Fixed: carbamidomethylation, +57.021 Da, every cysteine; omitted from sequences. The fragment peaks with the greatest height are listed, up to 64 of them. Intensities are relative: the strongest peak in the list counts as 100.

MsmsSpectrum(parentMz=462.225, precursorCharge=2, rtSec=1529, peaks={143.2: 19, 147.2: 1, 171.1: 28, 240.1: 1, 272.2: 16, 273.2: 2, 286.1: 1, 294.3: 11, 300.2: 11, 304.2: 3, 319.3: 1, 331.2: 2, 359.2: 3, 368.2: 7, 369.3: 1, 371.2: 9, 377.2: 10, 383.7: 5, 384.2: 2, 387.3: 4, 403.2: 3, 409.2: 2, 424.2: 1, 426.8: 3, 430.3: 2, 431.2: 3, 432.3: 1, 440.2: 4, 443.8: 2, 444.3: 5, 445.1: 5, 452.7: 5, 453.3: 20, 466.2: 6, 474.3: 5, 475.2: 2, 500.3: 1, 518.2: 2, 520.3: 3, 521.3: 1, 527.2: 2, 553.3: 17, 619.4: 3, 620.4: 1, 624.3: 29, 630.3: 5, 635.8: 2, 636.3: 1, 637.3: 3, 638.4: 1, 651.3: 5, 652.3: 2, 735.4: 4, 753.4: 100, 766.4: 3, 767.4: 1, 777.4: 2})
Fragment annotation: 147.2 = y1 +K, 294.3 = y2 +F, 466.2 = y4 +GD, 553.3 = y5 +S, 624.3 = y6 +A, 753.4 = y7 +E, 377.2 = y7++, 426.8 = y8++ +V, 171.1 = b2 +AV, 300.2 = b3 +E, 371.2 = b4 +A, 630.3 = b7 +SGD, 735.4 = y7-H2O, 440.2 = b5-H2O, 143.2 = a2, 272.2 = a3, 430.3 = a5, 453.3 = prec-H2O++
Peptide call: AVEASGDFK (high, 99%)
Modifications: none; Theoretical neutral mass: 922.4396 Da; Explained intensity: 74%; Bond coverage: 7 of 8; From protein: Adenosylhomocysteinase (AB1Y20_002064, A0AB34J6W0); Residues: 399-407; Species: Prymnesium parvum

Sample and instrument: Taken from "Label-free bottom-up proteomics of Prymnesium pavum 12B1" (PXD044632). Sample species: Prymnesium parvum. Conditions of this sample: strain: 12B1; material: lyophilized cell pellet; extract: tryptic peptides (urea/SDS lysate). Peptides were generated by digestion with trypsin. The fragmentation method was CID, and the measurements were made on Orbitrap Fusion. Low-resolution MS/MS; allow 0.5 m/z on fragment masses.